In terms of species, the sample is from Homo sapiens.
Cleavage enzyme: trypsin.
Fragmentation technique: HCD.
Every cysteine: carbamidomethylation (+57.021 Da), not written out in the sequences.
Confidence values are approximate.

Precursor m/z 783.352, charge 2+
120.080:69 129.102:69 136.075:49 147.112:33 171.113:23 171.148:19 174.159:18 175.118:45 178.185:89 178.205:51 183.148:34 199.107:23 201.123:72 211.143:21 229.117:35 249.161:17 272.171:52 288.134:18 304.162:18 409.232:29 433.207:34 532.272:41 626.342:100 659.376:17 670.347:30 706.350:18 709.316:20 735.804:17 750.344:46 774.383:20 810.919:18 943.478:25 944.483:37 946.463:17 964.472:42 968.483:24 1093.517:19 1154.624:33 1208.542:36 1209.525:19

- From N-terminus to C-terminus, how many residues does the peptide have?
  12 residues in total.

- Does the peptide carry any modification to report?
  Yes, it has dioxidation on W8.

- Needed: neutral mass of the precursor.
  1564.689 Da, obtained as 2 × (m/z − 1.00728).

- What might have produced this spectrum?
  DLEDETLW[+31.9898]VEER
Reliability: good, 90%

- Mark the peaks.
  * 175.12 = y1
* 304.16 = y2
* 433.21 = y3
* 532.27 = y4
* 750.34 = y5
* 964.47 = y7
* 1093.52 = y8
* 1208.54 = y9
* 229.12 = b2
* 946.46 = y7-H2O
* 201.12 = a2